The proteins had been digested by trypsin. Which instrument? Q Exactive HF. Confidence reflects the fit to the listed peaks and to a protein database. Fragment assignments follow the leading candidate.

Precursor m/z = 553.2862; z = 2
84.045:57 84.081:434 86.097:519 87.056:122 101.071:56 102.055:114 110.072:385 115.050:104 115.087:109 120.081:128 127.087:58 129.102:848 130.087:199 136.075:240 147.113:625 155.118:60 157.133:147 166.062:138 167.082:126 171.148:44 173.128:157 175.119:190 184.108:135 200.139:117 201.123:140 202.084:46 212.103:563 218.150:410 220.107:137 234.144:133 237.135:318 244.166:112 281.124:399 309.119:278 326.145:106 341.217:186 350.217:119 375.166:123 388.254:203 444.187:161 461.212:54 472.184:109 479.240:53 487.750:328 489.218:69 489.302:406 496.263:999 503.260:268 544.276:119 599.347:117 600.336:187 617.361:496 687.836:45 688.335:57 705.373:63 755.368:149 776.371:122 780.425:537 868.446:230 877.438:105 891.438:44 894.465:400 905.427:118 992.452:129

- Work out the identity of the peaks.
  147.113 [y1 +K]; 218.150 [y2 +A]; 388.254 [y4 +GL]; 489.302 [y5 +T]; 617.361 [y6 +Q]; 780.425 [y7 +Y]; 894.465 [y8 +N]; 496.263 [y9^2+ +P]; 115.050 [b2 +GG]; 212.103 [b3 +P]; 326.145 [b4 +N]; 129.102 [y1-H2O]; 130.087 [y1-NH3]; 200.139 [y2-H2O]; 201.123 [y2-NH3]; 599.347 [y6-H2O]; 600.336 [y6-NH3]; 877.438 [y8-NH3]; 487.750 [y9-NH3^2+]; 309.119 [b4-NH3]; 472.184 [b5-NH3]; 87.056 [a2]; 184.108 [a3]; 544.276 [prec-H2O^2+]; 375.166 [int(PNY)]; 84.045 [Q-NH3 immonium]; 84.081 [K-NH3 immonium]; 86.097 [L/I immonium]; 101.071 [Q immonium]; 136.075 [Y immonium]

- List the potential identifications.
  GGPNYQTGLAK, 99%

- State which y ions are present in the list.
  y1, y2, y4, y5, y6, y7, y8 and y9.

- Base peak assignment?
  At m/z 496.263: y9^2+, corresponding to the last 9 residues (PNYQTGLAK), charge 2+.

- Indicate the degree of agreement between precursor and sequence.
  Computed m/z 553.2855, giving +1.3 ppm error.

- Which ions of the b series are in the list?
  b2, b3 and b4.